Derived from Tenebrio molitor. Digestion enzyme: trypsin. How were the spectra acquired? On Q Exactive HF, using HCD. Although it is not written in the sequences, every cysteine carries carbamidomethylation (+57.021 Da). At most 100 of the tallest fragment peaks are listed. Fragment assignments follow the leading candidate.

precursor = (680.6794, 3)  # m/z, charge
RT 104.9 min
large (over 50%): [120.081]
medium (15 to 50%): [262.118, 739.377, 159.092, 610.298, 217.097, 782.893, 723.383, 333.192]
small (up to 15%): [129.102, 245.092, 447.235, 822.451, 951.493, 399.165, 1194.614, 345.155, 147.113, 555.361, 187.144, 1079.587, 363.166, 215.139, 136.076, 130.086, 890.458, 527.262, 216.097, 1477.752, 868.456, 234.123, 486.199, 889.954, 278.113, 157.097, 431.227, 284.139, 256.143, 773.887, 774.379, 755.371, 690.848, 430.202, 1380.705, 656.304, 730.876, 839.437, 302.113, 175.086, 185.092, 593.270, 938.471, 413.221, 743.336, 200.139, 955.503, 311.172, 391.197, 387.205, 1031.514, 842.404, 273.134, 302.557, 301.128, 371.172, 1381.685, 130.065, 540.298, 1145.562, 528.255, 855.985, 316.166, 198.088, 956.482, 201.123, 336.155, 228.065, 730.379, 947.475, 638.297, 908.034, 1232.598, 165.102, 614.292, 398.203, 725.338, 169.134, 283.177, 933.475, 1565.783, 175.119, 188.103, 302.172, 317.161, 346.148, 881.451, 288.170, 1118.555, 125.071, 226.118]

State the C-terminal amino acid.
That is lysine (K).

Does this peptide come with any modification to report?
No, none to report.

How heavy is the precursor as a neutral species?
Computed: 2039.016 Da. Method: (m/z − 1.00728) × 3.

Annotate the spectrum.
120.081  Imm-F
129.102  y1-H2O
130.086  y1-NH3
136.076  Imm-Y
147.113  y1
157.097  int. SP-CO
159.092  Imm-W
185.092  int. SP
187.144  int. TL-CO
188.103  int. NT-CO
198.088  int. NT-H2O
201.123  int. LS
215.139  int. TL
216.097  int. NT
234.123  a2
245.092  b2-NH3
256.143  int. PW-CO
262.118  b2
273.134  int. NW-CO
278.113  int. YN
284.139  int. PW
301.128  int. NW
302.113  int. WD
302.172  int. TLS
316.166  y2-NH3
333.192  y2
345.155  b3-H2O
363.166  b3
371.172  int. SPW
391.197  int. IYN
399.165  int. PWD
447.235  y3
486.199  int. SPWD
527.262  int. PWDK
540.298  y8++
593.270  y4-NH3
610.298  y4
656.304  int. PWDKE
690.848  y10++
723.383  y5
739.377  y11++
755.371  int. PWDKEV
773.887  y12-H2O++
774.379  y12-NH3++
782.893  y12++
822.451  y6
839.437  y13++
881.451  y14-NH3++
889.954  y14++
890.458  y14++ iso1
933.475  y7-H2O
951.493  y7
1079.587  y8
1194.614  y9
1380.705  y10
1477.752  y11

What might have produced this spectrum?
{"FNTLSPWDKEVIYNWK": "confident"}